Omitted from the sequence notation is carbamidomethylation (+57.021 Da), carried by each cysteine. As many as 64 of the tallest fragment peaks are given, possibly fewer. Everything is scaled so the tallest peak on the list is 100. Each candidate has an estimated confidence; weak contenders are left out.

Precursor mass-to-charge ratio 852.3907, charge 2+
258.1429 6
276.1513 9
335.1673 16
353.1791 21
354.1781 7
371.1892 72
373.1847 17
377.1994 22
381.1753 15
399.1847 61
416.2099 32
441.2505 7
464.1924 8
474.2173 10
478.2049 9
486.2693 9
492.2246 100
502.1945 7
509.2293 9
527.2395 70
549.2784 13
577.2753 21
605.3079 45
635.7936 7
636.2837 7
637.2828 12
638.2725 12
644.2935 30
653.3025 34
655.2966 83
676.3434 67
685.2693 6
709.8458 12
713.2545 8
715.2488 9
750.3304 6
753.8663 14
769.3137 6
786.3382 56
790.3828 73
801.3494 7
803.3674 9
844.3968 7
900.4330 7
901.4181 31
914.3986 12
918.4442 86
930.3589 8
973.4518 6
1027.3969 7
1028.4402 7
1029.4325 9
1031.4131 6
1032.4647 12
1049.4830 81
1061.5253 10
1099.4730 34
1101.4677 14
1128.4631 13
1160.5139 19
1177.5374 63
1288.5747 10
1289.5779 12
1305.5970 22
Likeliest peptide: (pyro)-QSSIQQMQNAIDTEK (secure)
Theoretical neutral mass: 1702.7832 Da
Precursor mass error: -9.6 ppm
Cleavages seen: 11 of 14
Neutral mass: 1702.767 Da
Marked peaks: 258.1429 is y2-H2O | 276.1513 is y2 | 371.1892 is a4 | 377.1994 is y3 | 381.1753 is b4-H2O | 399.1847 is b4 | 416.2099 is internal SSIQ | 474.2173 is y4-H2O | 492.2246 is y4 | 509.2293 is b5-H2O | 527.2395 is b5 | 605.3079 is y5 | 637.2828 is b6-H2O | 638.2725 is b6-NH3 | 644.2935 is y11-H2O 2+ | 653.3025 is y11 2+ | 655.2966 is b6 | 676.3434 is y6 | 709.8458 is y12 2+ | 769.3137 is b7-NH3 | 786.3382 is b7 | 790.3828 is y7 | 900.4330 is y8-H2O | 901.4181 is y8-NH3 | 914.3986 is b8 | 918.4442 is y8 | 1028.4402 is b9 | 1032.4647 is y9-NH3 | 1049.4830 is y9 | 1099.4730 is b10 | 1160.5139 is y10-NH3 | 1177.5374 is y10 | 1288.5747 is y11-NH3 | 1289.5779 is y11-NH3 iso1 | 1305.5970 is y11

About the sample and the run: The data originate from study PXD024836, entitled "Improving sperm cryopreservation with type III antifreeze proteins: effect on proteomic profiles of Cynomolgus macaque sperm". Sample details: organism: Macaca fascicularis; material: sperm. Digestion protease: trypsin. The peptides were measured on timsTOF Pro.